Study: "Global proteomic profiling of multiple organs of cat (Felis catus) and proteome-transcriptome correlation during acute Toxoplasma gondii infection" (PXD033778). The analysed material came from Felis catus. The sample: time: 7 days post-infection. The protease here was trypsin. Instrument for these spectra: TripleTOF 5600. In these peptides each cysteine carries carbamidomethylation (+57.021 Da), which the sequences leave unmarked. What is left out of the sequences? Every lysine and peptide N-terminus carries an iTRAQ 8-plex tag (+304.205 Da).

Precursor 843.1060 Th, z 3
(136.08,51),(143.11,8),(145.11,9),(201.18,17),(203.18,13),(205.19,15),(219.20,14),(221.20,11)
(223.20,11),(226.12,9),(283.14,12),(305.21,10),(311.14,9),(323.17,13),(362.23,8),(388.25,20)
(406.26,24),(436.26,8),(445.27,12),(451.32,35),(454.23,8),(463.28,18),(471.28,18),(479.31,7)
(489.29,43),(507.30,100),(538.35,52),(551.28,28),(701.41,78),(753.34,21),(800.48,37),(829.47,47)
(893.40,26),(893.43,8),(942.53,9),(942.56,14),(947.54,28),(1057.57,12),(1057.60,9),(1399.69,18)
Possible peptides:
* TTPPQLDSDGTYFVYSK 99%
Modified residues: only the fixed ones; Elemental formula: C101[13C]14H175N25[15N]2O36; Theoretical neutral mass: 2526.3103 Da; Intensity explained: 67%; Backbone bonds with an ion: 9 of 16; Neutral mass: 2526.296 Da
Annotation: y1 = 451.32, y2 = 538.35, y4 = 800.48, y5 = 947.54, b1 = 406.26, b2 = 507.30, b4 = 701.41, b5 = 829.47, b7 = 1057.57, b2-H2O = 489.29, b11-H2O = 1399.69, a2 = 479.31, int PPQ = 323.17, int PPQL = 436.26, int PQLD = 454.23, int PPQLD = 551.28, immonium Y = 136.08, cleaved tag = 305.21